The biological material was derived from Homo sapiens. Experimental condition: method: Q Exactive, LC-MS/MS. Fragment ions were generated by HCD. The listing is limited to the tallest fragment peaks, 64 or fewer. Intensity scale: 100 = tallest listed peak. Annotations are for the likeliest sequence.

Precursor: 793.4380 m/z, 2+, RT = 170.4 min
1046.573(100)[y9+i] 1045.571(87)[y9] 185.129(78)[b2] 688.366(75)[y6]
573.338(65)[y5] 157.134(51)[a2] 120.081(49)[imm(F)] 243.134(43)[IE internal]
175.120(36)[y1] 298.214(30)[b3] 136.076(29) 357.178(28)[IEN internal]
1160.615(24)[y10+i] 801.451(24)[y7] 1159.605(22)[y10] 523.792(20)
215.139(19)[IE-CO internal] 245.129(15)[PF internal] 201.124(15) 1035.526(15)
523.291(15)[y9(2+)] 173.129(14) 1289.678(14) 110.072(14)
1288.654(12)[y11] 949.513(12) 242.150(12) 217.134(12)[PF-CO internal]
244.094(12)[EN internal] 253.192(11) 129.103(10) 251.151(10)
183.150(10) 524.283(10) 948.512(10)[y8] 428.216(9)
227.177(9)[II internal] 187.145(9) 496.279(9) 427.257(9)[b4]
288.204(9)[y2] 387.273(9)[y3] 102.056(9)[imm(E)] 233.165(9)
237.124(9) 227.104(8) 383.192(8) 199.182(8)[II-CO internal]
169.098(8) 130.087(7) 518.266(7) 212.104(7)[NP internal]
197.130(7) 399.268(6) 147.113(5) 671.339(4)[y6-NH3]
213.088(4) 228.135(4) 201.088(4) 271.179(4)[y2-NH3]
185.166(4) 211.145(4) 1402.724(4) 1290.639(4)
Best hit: AIIENPFLN(+0.98)GEVIR
Reliability: very strong, 99%
Modified residues: deamidation on N9 | Chemical formula: C72H116N18O22 | Theoretical neutral mass: 1584.8512 Da | Precursor error: +6.5 ppm | Matched intensity: 73%